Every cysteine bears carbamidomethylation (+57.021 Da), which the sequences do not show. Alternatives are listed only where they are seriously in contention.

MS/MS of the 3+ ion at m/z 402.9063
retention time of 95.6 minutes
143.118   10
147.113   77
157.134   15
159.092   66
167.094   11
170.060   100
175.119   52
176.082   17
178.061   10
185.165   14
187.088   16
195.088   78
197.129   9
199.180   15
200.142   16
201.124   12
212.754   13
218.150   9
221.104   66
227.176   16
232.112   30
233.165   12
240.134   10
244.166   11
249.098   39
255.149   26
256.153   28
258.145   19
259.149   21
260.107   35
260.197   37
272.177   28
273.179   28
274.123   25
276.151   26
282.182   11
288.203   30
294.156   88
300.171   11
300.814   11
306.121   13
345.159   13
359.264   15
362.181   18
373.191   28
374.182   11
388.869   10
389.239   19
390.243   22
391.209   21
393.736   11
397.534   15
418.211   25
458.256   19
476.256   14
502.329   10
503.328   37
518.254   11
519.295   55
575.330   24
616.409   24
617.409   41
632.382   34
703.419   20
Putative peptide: GHVPLALCVLK
Assignment confidence: 0.99
Molecular formula: C55H95N15O13S; Calculated monoisotopic mass: 1205.6954 Da; Bond coverage: 9 of 10; Source protein: Acyl-CoA synthetase short-chain family member 3, mitochondrial (Acss3, A0A0G2K047); Residues: 591-601; Taxon: Rattus norvegicus; Measured neutral mass: 1205.697 Da; Order not fixed by the main ion series: G1-H2
Assignments: y1 147.113 | a2 167.094 | b2 195.088 | y2 260.197 | PLA internal 282.182 | b3 294.156 | ALC internal 345.159 | y3 359.264 | LCV internal 373.191 | b4 391.209 | y4 519.295 | b6 575.330 | y5 632.382 | y6 703.419

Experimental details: The analysed material came from Rattus norvegicus. Recorded for this sample: strain: Sprague-Dawley; material: liver; treatment: none (standard diet alone); dose: 0 mg/kg body weight; medium: standard diet; time: 12 weeks. The peptides result from digestion with trypsin. Precursors were fragmented using HCD; instrument: Q Exactive.